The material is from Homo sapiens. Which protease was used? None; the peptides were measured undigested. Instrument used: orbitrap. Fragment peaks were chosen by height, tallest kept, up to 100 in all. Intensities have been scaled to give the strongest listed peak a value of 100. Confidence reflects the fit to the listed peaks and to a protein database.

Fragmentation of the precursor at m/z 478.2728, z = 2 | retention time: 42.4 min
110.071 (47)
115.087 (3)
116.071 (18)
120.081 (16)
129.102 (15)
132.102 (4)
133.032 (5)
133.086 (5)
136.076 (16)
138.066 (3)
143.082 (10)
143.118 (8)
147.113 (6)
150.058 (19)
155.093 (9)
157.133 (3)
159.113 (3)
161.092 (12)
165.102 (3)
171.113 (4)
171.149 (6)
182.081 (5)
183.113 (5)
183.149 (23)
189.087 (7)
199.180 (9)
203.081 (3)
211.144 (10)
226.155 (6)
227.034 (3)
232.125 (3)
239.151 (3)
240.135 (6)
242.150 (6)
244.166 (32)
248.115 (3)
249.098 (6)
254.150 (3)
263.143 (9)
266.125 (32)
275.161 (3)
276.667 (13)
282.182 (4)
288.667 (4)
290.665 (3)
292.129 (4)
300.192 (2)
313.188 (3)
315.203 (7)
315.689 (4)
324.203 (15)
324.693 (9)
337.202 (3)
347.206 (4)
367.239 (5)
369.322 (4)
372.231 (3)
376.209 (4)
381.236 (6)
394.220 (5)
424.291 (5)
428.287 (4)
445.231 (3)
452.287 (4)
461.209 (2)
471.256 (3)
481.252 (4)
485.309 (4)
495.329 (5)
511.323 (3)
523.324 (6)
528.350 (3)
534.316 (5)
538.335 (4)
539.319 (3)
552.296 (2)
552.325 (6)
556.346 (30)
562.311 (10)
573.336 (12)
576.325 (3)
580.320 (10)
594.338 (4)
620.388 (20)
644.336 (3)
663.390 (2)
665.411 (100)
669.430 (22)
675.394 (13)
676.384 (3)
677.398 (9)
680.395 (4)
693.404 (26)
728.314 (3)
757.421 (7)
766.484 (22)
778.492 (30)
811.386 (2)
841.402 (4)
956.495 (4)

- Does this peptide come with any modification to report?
  No.

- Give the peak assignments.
  150.058 (y1 +M), 263.143 (y2 +I), 266.125 (b2 +HQ), 394.220 (b3 +K), 481.252 (b4 +S), 580.320 (b5 +V), 290.665 (b5^2), 693.404 (b6 +L), 347.206 (b6^2), 337.202 (y6-NH3^2), 248.115 (b2-H2O), 249.098 (b2-NH3), 376.209 (b3-H2O), 232.125 (b4-H2O^2), 562.311 (b5-H2O), 675.394 (b6-H2O), 676.384 (b6-NH3), 552.325 (a5), 665.411 (a6), 282.182 (internal-SVL-H2O), 300.192 (internal-SVL), 110.071 (imm(H))

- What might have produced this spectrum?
  HQKSVLIM
How sure: 99%
Probably co-isolated: STPLAGLAPK (2+, m/z 477.78): 147.113 (y1), 189.087 (b2), 244.166 (y2), 315.203 (y3), 428.287 (y4), 485.309 (y5), 556.346 (y6), 669.430 (y7), 766.484 (y8)